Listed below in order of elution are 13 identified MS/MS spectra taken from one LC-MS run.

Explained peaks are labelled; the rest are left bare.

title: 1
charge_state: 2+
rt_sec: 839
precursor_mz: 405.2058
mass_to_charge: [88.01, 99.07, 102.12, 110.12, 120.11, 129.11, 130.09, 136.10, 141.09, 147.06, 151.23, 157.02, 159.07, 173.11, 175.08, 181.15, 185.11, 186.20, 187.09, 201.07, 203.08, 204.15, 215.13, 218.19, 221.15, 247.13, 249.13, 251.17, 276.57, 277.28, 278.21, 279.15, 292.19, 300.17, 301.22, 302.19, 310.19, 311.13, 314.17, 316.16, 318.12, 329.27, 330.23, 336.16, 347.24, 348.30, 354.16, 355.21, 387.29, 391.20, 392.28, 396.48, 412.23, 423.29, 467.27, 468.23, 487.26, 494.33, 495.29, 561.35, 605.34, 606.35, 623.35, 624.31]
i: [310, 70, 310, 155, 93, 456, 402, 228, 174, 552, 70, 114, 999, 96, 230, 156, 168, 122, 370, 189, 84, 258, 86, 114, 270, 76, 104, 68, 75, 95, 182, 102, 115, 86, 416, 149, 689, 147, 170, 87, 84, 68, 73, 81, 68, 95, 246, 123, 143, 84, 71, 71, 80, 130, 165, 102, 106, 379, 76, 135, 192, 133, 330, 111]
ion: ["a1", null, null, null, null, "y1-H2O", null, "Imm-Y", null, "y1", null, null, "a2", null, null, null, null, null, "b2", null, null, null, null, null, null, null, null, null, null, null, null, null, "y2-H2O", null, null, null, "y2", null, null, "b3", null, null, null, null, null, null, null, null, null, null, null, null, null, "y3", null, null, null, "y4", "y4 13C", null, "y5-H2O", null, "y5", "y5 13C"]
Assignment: DAEAIYK
Conf.: very high

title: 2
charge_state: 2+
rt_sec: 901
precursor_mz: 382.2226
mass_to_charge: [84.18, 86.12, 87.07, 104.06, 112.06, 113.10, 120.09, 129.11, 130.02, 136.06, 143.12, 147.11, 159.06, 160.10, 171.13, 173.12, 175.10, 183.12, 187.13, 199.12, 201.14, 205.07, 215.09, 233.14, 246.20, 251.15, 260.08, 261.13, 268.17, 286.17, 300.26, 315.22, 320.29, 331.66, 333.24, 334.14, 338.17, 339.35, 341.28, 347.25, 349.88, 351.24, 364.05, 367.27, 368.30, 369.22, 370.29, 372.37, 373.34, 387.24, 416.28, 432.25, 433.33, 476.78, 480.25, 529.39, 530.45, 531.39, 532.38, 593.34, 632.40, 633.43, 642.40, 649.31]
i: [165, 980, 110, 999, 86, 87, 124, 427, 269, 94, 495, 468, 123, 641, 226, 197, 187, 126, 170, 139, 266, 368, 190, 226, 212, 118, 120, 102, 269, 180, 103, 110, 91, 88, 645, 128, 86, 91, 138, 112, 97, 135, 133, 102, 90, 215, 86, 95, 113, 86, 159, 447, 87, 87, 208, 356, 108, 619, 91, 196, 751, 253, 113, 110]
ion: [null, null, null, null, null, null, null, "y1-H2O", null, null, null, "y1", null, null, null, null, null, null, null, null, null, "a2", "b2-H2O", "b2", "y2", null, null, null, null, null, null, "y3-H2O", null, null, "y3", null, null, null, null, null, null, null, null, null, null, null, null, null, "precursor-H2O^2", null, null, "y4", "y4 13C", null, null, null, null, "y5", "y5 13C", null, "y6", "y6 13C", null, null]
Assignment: MTVVSVK
Conf.: very high

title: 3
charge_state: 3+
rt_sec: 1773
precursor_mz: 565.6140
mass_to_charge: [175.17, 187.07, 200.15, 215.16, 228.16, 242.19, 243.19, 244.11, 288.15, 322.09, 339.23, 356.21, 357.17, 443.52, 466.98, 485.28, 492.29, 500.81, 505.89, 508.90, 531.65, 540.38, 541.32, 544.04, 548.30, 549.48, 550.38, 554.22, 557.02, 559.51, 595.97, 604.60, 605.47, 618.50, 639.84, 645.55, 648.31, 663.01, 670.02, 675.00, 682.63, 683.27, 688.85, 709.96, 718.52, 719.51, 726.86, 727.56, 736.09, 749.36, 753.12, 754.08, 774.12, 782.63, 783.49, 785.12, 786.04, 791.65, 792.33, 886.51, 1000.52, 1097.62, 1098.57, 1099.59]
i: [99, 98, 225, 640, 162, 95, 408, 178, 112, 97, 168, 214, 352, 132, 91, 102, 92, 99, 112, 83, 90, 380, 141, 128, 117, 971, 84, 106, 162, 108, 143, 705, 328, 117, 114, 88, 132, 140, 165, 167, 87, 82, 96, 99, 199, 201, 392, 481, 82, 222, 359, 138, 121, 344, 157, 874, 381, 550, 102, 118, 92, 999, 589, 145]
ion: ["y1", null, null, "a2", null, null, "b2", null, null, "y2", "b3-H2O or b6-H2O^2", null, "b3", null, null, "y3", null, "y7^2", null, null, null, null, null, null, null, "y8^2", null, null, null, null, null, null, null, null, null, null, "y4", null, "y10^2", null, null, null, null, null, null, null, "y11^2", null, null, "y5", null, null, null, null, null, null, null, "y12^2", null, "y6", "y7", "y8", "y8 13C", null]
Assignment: IENLQPNHTYYFR
Conf.: very high

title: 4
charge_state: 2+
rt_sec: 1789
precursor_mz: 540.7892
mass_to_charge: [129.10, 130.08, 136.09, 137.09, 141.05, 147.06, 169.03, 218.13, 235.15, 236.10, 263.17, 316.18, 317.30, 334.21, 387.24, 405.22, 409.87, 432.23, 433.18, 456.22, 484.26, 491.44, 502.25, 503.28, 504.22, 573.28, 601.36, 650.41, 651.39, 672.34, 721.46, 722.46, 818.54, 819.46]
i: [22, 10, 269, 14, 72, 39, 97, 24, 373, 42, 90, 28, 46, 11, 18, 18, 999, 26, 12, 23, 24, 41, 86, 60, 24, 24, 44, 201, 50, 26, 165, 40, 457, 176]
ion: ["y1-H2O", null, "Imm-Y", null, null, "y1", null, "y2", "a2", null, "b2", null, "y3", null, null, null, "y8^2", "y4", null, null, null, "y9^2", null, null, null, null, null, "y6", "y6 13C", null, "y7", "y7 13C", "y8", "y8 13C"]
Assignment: VYPAFADVAK
Conf.: very high

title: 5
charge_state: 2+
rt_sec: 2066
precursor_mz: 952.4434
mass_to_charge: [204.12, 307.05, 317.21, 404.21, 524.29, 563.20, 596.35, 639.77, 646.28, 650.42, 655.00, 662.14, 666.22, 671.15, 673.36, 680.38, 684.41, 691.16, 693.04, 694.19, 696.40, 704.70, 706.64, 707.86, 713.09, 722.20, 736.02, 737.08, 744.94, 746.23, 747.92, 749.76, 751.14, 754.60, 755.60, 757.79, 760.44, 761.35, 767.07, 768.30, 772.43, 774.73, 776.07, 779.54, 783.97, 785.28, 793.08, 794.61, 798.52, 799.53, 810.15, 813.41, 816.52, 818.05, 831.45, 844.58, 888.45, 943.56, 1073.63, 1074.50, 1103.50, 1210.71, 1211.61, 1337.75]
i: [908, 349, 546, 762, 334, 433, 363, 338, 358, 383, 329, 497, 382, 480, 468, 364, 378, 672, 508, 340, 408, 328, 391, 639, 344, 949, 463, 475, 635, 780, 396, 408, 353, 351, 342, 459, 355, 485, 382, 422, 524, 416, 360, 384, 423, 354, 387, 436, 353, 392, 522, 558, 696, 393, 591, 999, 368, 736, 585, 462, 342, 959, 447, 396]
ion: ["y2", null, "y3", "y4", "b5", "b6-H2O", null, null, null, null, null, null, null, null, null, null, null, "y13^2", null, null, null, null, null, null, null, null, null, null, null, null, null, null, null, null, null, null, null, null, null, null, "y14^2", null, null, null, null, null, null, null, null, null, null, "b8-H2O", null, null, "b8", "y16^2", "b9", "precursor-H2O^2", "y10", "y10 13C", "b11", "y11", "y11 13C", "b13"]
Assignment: TDGSYGIHGTNSFYSIGK
Conf.: very high

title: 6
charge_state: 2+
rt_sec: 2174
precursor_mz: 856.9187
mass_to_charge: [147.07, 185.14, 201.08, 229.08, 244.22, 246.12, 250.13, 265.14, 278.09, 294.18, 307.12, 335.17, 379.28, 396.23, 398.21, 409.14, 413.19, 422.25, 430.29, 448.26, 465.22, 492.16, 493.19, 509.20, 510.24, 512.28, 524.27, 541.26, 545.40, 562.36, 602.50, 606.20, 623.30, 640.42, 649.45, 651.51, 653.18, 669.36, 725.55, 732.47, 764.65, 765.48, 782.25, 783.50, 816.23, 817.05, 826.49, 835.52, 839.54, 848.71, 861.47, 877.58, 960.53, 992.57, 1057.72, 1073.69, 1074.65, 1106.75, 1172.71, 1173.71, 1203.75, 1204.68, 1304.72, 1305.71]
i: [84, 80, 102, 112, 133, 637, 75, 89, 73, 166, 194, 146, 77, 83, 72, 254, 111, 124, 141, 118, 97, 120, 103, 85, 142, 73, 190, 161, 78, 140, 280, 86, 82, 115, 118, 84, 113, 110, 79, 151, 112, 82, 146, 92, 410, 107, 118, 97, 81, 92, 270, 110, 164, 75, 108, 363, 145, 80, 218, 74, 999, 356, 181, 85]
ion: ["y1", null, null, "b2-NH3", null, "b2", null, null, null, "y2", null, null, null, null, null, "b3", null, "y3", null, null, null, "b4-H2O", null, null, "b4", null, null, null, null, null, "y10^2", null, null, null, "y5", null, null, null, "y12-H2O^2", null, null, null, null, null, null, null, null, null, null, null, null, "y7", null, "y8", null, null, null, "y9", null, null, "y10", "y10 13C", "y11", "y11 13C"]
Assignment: MNYTPNDLDNIKFK
Conf.: very high

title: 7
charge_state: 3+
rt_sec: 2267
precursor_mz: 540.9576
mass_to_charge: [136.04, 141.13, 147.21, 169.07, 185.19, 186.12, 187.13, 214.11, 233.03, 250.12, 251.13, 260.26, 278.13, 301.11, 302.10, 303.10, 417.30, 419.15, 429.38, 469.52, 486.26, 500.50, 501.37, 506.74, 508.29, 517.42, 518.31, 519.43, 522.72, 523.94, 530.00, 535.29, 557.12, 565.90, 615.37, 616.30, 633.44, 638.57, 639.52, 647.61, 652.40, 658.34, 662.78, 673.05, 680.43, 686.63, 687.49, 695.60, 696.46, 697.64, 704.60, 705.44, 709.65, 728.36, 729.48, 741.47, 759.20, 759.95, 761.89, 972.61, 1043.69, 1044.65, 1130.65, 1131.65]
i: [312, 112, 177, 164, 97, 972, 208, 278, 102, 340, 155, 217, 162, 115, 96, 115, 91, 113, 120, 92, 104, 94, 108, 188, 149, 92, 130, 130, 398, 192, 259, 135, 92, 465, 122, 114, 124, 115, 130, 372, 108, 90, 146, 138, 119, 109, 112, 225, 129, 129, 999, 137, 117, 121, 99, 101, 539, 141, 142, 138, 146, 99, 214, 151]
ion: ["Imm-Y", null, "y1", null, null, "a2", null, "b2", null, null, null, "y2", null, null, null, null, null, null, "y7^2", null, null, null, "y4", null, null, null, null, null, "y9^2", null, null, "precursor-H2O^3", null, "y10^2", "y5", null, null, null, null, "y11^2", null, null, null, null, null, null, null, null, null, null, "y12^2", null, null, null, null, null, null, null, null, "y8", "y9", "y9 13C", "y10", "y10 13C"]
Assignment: NVNYSADEINKILK
Conf.: very high

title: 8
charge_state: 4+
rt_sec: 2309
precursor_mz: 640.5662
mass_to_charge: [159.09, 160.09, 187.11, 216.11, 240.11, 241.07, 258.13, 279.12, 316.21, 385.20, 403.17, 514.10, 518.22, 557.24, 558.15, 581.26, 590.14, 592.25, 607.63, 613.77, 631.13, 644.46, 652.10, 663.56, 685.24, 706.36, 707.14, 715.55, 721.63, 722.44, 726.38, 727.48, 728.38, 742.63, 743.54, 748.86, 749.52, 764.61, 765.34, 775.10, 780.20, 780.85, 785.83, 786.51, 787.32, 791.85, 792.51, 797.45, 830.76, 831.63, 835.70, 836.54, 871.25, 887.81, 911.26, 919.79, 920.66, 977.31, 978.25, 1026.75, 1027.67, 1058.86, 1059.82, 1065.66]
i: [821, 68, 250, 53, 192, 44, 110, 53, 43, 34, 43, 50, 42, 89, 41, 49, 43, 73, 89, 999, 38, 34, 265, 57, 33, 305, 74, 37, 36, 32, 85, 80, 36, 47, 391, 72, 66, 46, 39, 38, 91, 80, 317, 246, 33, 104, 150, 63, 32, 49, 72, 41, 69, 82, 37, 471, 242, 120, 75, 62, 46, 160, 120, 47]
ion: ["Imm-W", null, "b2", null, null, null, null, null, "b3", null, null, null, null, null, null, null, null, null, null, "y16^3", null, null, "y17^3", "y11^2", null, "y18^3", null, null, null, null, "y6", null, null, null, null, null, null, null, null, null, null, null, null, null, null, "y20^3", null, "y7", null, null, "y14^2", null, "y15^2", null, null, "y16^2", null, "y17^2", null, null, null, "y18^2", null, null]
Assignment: SVEQYDPATDKWITKAPM(+15.99)TYAK
Conf.: very high

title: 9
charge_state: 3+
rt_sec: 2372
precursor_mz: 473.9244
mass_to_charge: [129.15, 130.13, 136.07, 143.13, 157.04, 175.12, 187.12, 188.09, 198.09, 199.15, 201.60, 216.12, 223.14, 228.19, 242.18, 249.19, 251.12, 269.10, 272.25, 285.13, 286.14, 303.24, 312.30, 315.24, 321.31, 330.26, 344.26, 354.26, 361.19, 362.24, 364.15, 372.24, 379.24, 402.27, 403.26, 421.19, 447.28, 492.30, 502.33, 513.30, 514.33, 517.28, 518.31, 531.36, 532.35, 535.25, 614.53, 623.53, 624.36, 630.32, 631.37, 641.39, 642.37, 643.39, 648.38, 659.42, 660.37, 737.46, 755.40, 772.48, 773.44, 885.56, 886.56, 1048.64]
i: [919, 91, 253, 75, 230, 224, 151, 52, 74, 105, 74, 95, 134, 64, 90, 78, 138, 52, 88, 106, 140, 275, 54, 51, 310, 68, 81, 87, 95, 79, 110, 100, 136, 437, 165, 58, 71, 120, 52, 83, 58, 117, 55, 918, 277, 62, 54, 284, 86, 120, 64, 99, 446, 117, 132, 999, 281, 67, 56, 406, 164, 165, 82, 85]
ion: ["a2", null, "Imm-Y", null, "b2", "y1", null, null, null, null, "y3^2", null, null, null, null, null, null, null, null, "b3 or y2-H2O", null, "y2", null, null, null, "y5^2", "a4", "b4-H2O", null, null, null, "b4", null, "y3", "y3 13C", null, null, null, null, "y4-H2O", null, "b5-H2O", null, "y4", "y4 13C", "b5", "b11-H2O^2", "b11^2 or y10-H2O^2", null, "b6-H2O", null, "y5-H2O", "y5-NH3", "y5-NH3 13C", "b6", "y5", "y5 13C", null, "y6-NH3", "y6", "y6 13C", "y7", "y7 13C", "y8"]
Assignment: GVQSYLLQEVQR
Conf.: very high

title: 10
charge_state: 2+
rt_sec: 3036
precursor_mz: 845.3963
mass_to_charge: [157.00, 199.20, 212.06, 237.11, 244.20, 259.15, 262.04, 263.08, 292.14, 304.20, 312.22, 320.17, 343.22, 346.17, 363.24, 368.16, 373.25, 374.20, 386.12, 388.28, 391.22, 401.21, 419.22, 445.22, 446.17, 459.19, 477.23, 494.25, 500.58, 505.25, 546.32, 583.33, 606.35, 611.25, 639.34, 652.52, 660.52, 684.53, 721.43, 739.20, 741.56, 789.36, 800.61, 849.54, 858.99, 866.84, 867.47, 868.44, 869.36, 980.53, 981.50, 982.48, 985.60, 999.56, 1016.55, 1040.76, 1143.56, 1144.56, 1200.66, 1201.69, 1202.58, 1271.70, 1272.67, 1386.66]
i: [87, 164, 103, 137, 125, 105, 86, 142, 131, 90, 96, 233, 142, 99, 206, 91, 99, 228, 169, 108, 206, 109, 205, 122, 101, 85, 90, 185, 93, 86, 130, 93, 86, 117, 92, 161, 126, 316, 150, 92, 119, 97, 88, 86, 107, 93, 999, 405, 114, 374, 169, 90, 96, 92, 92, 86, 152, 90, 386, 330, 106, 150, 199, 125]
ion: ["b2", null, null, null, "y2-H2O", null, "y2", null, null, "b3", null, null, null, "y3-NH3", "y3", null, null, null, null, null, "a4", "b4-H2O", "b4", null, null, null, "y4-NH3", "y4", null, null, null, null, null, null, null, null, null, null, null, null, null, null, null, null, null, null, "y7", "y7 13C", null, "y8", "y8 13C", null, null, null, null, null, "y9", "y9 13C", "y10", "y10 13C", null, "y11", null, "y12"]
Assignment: VGFDAGYLPFEMTDK
Conf.: very high

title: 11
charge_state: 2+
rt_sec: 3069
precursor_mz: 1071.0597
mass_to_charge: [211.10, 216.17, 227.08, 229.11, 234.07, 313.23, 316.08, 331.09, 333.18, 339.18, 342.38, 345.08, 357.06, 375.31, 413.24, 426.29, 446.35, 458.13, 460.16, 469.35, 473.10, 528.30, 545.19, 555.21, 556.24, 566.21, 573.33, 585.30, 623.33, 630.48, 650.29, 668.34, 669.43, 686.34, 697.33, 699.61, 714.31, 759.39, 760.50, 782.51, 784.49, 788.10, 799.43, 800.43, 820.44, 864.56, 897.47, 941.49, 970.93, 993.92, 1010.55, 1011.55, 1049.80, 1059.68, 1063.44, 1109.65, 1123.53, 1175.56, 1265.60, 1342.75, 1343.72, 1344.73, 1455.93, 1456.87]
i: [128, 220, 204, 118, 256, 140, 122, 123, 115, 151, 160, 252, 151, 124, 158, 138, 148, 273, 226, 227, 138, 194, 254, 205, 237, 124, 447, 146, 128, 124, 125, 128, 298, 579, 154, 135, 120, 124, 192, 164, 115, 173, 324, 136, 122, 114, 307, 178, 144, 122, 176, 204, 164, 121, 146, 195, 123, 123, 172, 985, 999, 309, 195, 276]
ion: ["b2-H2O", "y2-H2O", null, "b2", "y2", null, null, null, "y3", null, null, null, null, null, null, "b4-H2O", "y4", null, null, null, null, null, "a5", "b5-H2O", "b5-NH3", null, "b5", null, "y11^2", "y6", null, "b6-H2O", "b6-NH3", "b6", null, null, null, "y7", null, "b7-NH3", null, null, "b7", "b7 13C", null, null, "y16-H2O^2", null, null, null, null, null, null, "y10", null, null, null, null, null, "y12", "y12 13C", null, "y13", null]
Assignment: IDTNEILPWGQDEAILVSK
Conf.: very high

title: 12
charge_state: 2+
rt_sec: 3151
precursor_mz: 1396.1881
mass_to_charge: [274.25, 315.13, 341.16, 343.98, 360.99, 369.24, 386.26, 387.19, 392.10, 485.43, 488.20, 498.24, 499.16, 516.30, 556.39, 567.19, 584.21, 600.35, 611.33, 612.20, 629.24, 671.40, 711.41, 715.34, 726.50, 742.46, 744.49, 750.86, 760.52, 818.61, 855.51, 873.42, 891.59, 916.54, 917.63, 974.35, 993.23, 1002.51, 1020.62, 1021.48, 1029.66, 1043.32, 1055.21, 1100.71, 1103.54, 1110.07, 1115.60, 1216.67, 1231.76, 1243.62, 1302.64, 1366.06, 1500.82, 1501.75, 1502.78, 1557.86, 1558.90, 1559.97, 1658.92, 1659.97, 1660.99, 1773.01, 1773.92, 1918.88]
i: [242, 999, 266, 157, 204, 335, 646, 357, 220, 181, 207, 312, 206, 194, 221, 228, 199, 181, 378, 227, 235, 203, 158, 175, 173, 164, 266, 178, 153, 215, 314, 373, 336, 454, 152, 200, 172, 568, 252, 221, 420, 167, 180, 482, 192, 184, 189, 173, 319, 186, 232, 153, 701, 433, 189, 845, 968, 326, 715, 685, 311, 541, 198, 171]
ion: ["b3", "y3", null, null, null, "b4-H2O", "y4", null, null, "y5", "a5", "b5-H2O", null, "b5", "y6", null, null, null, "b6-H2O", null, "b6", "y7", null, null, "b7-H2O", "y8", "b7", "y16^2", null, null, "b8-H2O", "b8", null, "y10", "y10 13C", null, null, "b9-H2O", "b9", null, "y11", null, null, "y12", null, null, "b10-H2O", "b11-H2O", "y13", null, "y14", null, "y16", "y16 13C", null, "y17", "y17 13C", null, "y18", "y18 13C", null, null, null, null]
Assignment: ESGLELDEFLTGPTAMAISSADAVAPAK
Conf.: very high

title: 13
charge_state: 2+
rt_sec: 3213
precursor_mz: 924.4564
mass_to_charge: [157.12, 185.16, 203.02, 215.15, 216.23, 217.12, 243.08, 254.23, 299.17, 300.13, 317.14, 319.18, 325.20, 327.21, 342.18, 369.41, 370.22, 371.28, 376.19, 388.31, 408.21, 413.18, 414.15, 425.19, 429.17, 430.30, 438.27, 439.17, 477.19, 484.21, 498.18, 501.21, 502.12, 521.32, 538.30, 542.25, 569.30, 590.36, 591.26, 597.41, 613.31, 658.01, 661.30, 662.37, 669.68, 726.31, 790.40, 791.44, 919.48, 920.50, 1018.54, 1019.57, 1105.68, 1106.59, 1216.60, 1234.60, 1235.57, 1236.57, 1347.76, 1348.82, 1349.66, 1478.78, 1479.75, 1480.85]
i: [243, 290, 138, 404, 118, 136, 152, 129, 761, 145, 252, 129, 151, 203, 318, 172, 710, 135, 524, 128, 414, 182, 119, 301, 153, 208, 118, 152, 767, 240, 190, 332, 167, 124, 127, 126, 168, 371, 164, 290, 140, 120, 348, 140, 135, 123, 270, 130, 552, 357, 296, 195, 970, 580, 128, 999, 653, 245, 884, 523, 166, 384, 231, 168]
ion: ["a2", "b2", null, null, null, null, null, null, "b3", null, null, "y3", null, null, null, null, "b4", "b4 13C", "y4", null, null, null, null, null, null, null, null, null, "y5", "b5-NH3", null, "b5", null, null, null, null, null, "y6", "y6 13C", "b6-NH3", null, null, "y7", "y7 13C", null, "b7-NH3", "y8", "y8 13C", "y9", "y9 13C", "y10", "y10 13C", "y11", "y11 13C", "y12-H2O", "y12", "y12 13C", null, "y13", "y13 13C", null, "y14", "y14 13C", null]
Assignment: ALNAMLESVEEALTGGDK
Conf.: very high

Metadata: A four-species synthetic wetland community (cellulolytic fermenter, sulfate reducer, hydrogenotrophic and acetoclastic methanogens) was grown on cellulose for 7 days, with or without daily sulfate addition, to study cross-feeding and the response to sulfate intrusion. Sample conditions: organism: Ruminiclostridium cellulolyticum + Desulfovibrio vulgaris + Methanospirillum hungatei + Methanosaeta concilii; strain: H10 + Hildenborough + JF-1 + GP6; material: cells (quad-culture cell pellet); medium: modified VM medium with 10 g/L cellulose. The protease used was trypsin. Peptides were fragmented with HCD and the spectra were recorded on LTQ Orbitrap Elite. Fragment tolerance: 0.5 m/z.